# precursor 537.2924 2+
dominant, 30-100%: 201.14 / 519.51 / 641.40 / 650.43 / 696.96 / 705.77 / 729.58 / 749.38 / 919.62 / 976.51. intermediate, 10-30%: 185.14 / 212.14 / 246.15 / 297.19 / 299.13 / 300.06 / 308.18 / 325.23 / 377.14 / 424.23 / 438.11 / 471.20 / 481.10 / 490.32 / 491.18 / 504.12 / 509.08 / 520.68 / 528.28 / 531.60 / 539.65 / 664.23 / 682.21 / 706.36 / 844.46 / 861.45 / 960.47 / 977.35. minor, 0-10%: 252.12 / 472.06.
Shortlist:
#1 PGGLVC(cam)LTTR (secure)
Formula: C45H80N14O14S
Mass error: +0.3 ppm
Explained intensity: 38%
Bond coverage: 7 of 9
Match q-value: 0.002
Species: Mus musculus
Neutral mass: 1072.570 Da
Order not shown by the fragments: T8-R10
Identified fragments: y9 = 976.51, y5 = 650.43, y6 = 749.38, y8 = 919.62, b4 = 325.23, a4 = 297.19, b3 = 212.14, precursor-H2O++ = 528.28, y7-H2O = 844.46, b5 = 424.23, b4-NH3 = 308.18, y9 13C = 977.35, y4 = 490.32, y3 = 377.14

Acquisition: Derived from Mus musculus. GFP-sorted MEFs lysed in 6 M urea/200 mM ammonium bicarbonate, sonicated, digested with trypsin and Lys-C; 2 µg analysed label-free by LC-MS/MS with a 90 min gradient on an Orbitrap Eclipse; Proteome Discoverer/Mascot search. Sample details: material: oncogene-expressing (E1A, HRas G12V) mouse embryonic fibroblasts; genotype: Rnf144b knockdown (shRNA); medium: DMEM with 10% FBS. enzyme=trypsin. Run on Orbitrap Eclipse, fragmented with HCD. Fragment masses are of low resolution, good to about 0.5 m/z.